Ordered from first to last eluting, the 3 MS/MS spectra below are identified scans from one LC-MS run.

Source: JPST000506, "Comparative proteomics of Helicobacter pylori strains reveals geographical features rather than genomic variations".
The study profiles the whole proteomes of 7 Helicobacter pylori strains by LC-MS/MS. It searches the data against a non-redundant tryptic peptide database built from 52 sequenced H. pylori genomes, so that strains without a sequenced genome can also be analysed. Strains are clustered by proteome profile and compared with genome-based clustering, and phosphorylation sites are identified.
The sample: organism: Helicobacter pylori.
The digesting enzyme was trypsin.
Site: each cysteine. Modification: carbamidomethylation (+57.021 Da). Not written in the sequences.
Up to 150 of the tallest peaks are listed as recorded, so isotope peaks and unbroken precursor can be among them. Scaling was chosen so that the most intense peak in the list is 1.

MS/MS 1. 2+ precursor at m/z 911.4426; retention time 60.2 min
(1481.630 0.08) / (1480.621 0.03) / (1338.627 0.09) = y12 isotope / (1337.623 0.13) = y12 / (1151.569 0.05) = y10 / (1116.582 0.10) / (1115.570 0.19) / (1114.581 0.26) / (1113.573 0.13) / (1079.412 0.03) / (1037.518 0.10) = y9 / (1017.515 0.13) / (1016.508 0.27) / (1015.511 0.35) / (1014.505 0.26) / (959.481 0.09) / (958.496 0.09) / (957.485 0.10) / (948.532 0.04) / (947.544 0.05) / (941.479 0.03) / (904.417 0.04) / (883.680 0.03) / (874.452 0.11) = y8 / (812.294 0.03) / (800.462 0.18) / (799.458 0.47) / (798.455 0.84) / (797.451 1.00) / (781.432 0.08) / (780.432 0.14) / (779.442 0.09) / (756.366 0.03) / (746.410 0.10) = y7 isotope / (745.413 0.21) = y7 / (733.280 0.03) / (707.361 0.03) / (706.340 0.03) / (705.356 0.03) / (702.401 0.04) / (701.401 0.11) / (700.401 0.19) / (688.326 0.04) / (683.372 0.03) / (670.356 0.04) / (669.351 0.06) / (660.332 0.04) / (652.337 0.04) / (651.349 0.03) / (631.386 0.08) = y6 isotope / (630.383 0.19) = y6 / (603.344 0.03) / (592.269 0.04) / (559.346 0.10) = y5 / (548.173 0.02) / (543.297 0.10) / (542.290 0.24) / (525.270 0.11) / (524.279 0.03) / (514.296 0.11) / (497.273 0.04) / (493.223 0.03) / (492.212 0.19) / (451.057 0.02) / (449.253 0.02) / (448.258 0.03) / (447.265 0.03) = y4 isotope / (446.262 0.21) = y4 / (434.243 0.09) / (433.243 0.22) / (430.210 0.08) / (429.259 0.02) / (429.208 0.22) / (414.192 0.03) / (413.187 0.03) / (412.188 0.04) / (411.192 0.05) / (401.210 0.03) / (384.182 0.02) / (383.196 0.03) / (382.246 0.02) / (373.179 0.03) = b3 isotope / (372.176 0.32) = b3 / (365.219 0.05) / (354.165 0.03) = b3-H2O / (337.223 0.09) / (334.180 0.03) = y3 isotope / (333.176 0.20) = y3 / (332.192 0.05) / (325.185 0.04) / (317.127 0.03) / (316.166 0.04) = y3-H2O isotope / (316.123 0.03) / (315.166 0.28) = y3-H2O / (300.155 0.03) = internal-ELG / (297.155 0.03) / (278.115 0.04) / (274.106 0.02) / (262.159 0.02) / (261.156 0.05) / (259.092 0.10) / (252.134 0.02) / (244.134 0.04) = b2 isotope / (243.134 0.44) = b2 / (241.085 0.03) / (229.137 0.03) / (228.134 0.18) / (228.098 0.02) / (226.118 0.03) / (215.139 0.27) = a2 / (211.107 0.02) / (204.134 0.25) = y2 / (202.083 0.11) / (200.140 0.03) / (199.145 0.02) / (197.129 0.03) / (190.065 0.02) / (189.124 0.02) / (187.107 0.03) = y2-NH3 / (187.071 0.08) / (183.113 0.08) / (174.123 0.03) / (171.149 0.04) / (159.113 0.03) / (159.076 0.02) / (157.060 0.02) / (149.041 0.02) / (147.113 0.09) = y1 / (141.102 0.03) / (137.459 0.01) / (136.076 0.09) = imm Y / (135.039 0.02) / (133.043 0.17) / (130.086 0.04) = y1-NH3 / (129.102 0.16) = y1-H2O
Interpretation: IEELGENYEN(deam)AIIEGK - high
Bonds covered: 13 of 15
Species: Helicobacter pylori
Residues whose order the peaks leave open: I1-E2, G5-E6

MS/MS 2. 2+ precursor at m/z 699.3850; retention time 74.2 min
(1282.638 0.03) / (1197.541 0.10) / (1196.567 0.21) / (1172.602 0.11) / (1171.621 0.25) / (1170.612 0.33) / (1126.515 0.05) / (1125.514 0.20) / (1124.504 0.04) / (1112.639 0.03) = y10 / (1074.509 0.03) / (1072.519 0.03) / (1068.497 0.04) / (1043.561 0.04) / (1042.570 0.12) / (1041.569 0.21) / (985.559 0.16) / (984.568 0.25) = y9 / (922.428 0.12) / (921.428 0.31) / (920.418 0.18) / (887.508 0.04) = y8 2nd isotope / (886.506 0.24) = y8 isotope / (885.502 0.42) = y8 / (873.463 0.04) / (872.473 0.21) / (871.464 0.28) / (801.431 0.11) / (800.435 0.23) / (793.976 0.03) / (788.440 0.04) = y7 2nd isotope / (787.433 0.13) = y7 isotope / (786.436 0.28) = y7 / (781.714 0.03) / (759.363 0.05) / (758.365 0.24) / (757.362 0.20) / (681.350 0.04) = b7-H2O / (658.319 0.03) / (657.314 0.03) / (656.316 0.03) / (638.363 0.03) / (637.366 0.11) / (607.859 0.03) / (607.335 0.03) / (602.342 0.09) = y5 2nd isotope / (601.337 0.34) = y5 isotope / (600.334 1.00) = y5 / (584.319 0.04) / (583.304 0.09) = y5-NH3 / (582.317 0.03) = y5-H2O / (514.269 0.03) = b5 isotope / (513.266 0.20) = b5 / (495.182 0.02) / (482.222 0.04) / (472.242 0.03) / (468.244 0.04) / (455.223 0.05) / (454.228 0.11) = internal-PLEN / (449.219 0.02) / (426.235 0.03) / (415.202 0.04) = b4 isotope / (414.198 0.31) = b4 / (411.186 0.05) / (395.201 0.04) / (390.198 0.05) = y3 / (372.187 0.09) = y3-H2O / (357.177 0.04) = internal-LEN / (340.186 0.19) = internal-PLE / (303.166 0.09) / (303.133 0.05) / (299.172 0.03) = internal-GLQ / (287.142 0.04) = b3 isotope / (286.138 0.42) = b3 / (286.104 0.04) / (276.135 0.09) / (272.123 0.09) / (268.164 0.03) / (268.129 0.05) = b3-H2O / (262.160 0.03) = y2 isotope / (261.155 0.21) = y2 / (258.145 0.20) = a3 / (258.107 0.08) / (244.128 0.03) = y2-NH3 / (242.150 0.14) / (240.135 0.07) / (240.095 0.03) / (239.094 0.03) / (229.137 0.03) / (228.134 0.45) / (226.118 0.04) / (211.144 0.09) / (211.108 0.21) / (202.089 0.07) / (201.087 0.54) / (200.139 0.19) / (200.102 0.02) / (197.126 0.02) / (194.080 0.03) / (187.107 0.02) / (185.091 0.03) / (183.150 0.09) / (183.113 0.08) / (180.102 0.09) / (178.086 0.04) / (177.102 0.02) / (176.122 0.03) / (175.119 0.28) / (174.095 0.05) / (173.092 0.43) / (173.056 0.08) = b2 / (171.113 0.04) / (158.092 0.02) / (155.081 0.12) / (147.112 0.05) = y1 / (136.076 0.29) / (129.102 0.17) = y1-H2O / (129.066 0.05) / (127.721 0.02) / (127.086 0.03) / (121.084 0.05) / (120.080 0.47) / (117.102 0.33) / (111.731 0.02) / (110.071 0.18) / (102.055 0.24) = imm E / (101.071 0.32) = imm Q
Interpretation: N(deam)GLQVVSVPLENK - high
Bonds covered: 9 of 12
Species: Helicobacter pylori
Residues whose order the peaks leave open: N1-G2, S7-V8, P9-L10

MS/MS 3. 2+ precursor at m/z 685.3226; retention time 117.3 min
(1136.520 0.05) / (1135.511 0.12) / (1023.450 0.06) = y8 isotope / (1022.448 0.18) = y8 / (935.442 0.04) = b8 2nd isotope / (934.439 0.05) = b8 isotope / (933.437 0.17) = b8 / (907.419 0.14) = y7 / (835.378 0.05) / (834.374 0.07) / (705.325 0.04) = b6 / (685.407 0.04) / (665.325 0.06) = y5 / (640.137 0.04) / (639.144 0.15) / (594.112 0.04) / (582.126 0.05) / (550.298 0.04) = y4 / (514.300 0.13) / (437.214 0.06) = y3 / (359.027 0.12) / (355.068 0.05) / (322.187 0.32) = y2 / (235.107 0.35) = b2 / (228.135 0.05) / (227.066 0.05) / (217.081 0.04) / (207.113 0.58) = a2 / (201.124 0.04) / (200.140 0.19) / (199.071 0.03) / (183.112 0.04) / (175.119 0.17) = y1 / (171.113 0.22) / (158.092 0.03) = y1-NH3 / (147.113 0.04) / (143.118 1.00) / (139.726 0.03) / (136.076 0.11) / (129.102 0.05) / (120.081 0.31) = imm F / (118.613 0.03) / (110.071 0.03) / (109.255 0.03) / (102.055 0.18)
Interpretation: SFLN(deam)NQDLDFR - high
Bonds covered: 8 of 10
Residues whose order the peaks leave open: S1-F2, N5-Q6